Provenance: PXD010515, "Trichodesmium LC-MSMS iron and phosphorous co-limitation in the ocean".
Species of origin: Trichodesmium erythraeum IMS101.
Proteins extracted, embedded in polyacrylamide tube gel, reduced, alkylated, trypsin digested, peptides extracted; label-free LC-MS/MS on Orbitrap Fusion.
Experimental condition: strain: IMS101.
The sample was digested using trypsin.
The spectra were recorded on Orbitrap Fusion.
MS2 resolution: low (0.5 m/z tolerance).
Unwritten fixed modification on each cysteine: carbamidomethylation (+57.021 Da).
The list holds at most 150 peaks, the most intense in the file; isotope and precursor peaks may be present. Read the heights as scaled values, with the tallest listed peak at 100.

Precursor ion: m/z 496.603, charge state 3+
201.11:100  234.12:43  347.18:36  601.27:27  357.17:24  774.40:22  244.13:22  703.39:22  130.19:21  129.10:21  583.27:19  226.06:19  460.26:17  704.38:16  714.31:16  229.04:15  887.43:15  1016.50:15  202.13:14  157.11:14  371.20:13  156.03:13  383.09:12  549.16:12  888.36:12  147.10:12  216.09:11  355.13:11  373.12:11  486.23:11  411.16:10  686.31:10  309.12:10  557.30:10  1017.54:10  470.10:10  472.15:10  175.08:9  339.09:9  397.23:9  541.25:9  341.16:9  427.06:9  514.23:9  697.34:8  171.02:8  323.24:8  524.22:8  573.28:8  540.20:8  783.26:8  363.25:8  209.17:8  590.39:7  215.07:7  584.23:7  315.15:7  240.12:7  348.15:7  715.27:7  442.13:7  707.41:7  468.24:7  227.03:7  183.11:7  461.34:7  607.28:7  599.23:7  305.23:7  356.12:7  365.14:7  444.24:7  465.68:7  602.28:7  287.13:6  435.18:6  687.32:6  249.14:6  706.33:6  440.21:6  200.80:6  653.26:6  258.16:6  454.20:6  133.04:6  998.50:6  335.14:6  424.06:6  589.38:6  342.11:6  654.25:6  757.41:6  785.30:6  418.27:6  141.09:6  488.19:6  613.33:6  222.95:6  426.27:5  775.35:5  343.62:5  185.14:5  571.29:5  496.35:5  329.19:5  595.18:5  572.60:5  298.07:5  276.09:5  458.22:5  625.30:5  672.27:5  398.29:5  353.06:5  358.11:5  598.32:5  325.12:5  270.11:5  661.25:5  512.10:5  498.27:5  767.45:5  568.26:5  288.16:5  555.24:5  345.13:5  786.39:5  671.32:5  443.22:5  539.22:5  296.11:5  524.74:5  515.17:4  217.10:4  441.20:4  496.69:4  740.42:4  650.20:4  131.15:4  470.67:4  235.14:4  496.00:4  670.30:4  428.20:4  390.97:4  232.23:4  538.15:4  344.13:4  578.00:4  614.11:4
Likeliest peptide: DIDKELANELLSK, 0.99
Chemical formula: C64H110N16O24
Calculated mass: 1486.7879 Da
Explained intensity: 33%
Backbone bonds with an ion: 11 of 12
Protein: Heat shock protein DnaJ-like (Tery_0757, Q117Y9)
Location: 52-64
Organism: Trichodesmium erythraeum
Measured neutral mass: 1486.787 Da
Assignments: y1-H2O 129.10, y1 147.10, a2 201.11, y2-H2O 216.09, b2 229.04, y2 234.12, b3 344.13, y3 347.18, y4 460.26, y4 M+1 461.34, b4 472.15, b5-H2O 583.27, y5 589.38, b5 601.27, b5 M+1 602.28, y6 703.39, b6 714.31, b6 M+1 715.27, y7 774.40, y7 M+1 775.35, b7 785.30, y8 887.43, y9 1016.50, y9 M+1 1017.54